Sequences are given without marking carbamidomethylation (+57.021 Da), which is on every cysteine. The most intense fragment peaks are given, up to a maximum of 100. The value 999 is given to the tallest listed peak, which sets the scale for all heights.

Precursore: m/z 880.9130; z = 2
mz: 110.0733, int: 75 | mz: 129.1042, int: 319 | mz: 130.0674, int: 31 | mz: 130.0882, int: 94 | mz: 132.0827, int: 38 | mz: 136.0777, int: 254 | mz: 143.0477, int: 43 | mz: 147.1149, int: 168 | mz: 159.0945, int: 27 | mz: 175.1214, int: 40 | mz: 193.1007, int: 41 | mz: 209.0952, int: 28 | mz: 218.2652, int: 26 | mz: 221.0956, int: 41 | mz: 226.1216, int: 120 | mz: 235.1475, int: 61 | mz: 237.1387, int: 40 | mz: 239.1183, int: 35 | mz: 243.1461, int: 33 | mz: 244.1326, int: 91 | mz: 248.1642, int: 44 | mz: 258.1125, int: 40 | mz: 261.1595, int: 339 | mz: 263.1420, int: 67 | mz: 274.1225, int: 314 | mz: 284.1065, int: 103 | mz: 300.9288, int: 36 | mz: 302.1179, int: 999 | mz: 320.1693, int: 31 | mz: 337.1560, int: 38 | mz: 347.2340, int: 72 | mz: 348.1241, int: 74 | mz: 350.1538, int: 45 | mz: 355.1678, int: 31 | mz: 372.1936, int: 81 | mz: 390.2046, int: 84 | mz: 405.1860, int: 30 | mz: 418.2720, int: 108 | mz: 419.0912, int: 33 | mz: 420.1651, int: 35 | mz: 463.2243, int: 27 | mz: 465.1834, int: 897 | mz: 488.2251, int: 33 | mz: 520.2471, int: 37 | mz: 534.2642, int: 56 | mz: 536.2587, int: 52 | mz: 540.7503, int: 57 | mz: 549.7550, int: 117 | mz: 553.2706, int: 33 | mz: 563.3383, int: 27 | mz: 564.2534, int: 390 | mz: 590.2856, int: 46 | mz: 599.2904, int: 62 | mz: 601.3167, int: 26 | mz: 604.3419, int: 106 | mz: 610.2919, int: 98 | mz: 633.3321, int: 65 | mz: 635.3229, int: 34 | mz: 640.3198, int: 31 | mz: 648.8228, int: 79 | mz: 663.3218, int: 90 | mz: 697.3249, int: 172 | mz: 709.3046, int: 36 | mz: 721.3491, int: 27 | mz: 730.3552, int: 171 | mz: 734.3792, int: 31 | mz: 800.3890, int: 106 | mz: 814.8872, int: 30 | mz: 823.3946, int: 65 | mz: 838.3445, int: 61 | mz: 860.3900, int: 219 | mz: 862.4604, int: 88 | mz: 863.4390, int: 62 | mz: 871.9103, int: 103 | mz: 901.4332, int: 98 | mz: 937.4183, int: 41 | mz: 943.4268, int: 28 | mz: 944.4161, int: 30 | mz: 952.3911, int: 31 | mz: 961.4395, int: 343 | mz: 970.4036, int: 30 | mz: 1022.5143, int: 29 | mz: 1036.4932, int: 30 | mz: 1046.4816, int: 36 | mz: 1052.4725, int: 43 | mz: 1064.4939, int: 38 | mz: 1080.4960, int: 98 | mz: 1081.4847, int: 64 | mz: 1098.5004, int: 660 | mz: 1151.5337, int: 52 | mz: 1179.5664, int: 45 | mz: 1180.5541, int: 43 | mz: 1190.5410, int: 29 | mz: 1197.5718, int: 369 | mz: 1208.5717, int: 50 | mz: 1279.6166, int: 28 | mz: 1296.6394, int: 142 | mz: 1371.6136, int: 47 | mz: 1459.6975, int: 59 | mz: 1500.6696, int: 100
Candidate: DWYVVHTYSGYENK, 0.99
PTMs: none | Calculated monoisotopic mass: 1759.7842 Da | Share of listed intensity explained: 81% | From protein: Transcription termination/antitermination protein NusG (nusG, A0A1D2L4X2) | Residues: 4-17 | Measured neutral mass: 1759.811 Da | Order not shown by the fragments: none
Fragment assignments:
110.07  immonium H
129.10  y1-H2O
130.09  y1-NH3
136.08  immonium Y
147.11  y1
159.09  immonium W
193.10  int(GY-CO)
221.10  int(GY)
235.15  int(YV-CO)
237.14  int(VH)
239.12  int(HT)
244.13  y2-NH3
261.16  y2
263.14  int(YV)
274.12  a2
284.11  b2-H2O
302.12  b2
350.15  int(WY)
372.19  y3-H2O
390.20  y3
465.18  b3
536.26  a4
540.75  y9-H2O^2+
549.76  y9^2+
553.27  y4
564.25  b4
590.29  y10-H2O^2+
599.29  y10^2+
610.29  y5
648.82  y11^2+
663.32  b5
697.32  y6
721.35  y12-H2O^2+
730.36  y12^2+
800.39  b6
814.89  y13-NH3^2+
823.39  y13^2+
860.39  y7
871.91  prec-H2O^2+
901.43  b7
943.43  y8-H2O
944.42  y8-NH3
961.44  y8
1046.48  b8-H2O
1064.49  b8
1080.50  y9-H2O
1098.50  y9
1151.53  b9
1179.57  y10-H2O
1180.55  y10-NH3
1190.54  b10-H2O
1197.57  y10
1279.62  y11-NH3
1296.64  y11
1371.61  b11
1459.70  y12
1500.67  b12

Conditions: Conditions of this sample: material: bacterial cells; medium: meat simulation medium; time: exponential growth phase. enzyme=trypsin. These are HCD spectra acquired on Q Exactive HF-X.